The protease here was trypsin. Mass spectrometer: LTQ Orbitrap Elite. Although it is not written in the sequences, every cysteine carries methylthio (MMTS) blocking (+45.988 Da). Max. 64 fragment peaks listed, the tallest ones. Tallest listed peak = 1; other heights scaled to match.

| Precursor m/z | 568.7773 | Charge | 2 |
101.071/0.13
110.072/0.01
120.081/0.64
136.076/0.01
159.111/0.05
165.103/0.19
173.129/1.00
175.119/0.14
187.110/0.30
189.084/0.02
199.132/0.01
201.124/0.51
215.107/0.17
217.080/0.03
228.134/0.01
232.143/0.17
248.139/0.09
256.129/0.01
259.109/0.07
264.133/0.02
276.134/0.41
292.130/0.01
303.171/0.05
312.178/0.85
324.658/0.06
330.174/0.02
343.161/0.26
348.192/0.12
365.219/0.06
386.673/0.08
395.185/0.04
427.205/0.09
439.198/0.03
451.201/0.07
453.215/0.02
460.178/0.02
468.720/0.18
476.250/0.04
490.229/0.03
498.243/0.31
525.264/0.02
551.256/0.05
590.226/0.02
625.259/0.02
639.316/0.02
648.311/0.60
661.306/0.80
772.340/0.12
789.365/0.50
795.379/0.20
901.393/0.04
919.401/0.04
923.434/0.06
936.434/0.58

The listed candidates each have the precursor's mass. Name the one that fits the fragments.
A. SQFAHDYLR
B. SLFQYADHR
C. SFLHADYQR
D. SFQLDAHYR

Option: B; peptide: SLFQYADHR.

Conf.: almost certain
Marked peaks:
a2: 173.129
y2: 312.178
y5: 661.306
F immonium: 120.081
y7: 936.434
b2: 201.124
y6: 789.365
internal-FQ: 276.134
y4: 498.243
y7++: 468.720
y1: 175.119
Q immonium: 101.071
y6-NH3: 772.340
b3: 348.192
y3: 427.205
internal-FQ-CO: 248.139
y6-NH3++: 386.673
y7-NH3: 919.401
b4: 476.250
y6++: 395.185
internal-FQY: 439.198
y8++: 525.264
b5: 639.316
internal-QY-CO: 264.133
internal-QY: 292.130
H immonium: 110.072
Y immonium: 136.076